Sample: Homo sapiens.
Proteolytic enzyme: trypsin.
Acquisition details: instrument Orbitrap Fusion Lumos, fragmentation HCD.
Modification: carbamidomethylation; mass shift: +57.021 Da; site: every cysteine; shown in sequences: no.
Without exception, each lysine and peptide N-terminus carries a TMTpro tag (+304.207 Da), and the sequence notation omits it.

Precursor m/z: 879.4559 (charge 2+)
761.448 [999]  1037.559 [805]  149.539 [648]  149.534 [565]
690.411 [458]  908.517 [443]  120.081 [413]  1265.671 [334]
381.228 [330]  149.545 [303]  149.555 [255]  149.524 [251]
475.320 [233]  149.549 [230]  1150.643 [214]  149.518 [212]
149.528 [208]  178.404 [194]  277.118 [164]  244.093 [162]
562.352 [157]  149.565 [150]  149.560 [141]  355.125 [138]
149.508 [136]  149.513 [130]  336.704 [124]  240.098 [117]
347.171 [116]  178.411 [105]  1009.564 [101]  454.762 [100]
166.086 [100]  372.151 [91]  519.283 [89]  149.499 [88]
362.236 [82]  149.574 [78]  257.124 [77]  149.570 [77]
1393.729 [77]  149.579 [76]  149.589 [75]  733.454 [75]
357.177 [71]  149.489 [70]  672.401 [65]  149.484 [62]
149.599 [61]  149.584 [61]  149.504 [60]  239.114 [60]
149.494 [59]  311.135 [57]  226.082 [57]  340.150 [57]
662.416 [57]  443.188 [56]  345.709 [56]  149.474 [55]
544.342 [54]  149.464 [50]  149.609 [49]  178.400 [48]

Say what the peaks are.
166.086: y1
362.236: b1
475.320: b2
562.352: b3
690.411: b4
761.448: b5
908.517: b6
1037.559: b7
1150.643: b8
1265.671: b9
1393.729: b10
347.171: y3-H2O
544.342: b3-H2O
672.401: b4-H2O
662.416: a4
733.454: a5
1009.564: a7
357.177: int(LDQ)
372.151: int(DQQ)
443.188: int(DQQA)
120.081: immonium F

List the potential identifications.
- GLSQAFELDQQAF (0.99)

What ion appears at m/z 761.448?
What appears at m/z 761.448 is b5, namely the first 5 residues (GLSQA), charge 1+.

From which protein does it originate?
Sorting nexin-18 (SNX18, Q96RF0), residues 473 to 485.

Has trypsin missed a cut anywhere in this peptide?
Missed sites: 0.

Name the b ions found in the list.
b1, b2, b3, b4, b5, b6, b7, b8, b9 and b10.